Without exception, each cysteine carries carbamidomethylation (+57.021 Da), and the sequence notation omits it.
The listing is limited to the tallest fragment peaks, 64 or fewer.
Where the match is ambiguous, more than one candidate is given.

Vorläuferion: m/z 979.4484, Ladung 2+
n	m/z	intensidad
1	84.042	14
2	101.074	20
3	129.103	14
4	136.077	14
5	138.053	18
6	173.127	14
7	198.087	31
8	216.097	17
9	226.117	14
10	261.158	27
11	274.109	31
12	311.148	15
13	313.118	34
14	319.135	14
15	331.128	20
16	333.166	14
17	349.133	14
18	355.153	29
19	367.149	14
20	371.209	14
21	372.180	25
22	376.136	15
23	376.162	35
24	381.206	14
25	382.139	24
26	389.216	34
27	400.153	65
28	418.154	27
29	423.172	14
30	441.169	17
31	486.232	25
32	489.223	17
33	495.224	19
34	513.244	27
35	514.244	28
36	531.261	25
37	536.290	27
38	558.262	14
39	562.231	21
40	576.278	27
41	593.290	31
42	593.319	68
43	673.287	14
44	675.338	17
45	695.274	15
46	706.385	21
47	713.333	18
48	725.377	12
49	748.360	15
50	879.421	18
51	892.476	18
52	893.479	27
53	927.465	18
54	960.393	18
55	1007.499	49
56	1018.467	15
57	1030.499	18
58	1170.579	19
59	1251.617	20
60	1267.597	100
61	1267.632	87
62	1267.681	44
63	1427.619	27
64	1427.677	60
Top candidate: DSQSLCPYDWIGFQNK (confidence 99%)
Modified residues: only the fixed ones
Precursor error: +7.5 ppm
Matched intensity: 38%
Bonds covered: 12 of 15
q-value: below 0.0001
Matched peaks: 261.158 (y2), 389.216 (y3), 536.290 (y4), 593.319 (y5), 706.385 (y6), 892.476 (y7), 1007.499 (y8), 1170.579 (y9), 1267.597 (y10), 1427.619 (y11), 331.128 (b3), 418.154 (b4), 129.103 (y1-H2O), 576.278 (y5-NH3), 313.118 (b3-H2O), 400.153 (b4-H2O), 562.231 (int(PYDW)), 136.077 (imm(Y))

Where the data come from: The sample was taken from Homo sapiens. Deep one-shot shotgun proteome profiling of an adult human dermal fibroblast cell line using a two-meter monolithic silica C18 capillary column without prefractionation. Triplicate measurements were merged to build a customised protein database for a project on iPS cells. The digestion used trypsin. The instrument in this experiment was TripleTOF 5600.